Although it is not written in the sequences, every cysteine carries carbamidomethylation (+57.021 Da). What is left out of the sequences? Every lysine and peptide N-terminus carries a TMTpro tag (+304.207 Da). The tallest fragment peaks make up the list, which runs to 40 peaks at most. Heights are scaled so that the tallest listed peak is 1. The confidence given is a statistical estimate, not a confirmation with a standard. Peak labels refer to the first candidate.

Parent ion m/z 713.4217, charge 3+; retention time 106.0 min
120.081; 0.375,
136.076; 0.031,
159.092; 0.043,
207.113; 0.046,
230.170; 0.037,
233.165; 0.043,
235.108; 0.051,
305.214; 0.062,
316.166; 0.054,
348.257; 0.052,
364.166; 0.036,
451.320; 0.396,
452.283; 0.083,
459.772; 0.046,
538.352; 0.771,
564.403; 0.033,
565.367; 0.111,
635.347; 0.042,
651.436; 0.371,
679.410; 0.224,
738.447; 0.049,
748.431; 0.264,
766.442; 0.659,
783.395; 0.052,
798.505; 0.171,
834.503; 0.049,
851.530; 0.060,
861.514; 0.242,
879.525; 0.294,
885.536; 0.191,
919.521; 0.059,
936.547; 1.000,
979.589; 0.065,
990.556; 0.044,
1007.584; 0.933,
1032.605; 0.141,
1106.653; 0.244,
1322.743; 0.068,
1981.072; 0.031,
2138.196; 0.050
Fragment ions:
  451.320 y1+ +K
  538.352 y2+ +S
  651.436 y3+ +I
  798.505 y4+ +F
  885.536 y5+ +S
  1032.605 y6+ +F
  452.283 b1+ +F
  565.367 b2+ +L
  679.410 b3+ +N
  766.442 b4+ +S
  879.525 b5+ +L
  936.547 b6+ +G
  1007.584 b7+ +A
  1106.653 b8+ +V
  748.431 b4-H2O+
  861.514 b5-H2O+
  919.521 b6-NH3+
  990.556 b7-NH3+
  1322.743 b10-H2O+
  738.447 a4+
  851.530 a5+
  979.589 a7+
  207.113 FS-CO internal
  235.108 FS internal
  120.081 immonium F
  305.214 intact tag
Candidates: {"FLNSLGAVFSFISK": "99%"}
PTMs: only the fixed ones
Elemental formula: C90[13C]14H162N18[15N]4O25
Theoretical neutral mass: 2137.2433 Da
Error: +0.0 ppm
Protein: Ceramide-1-phosphate transfer protein (Cptp, Q5XIS2)
Residues: 42-55
Order not fixed by the main ion series: none

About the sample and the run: Sample: Rattus norvegicus. The sample: material: hippocampus; time: aged (70 weeks old at start); tmt mix: ethanol gavage and water gavage rats; fraction: 16. Proteins were proteolysed with trypsin. Instrument | Q Exactive HF.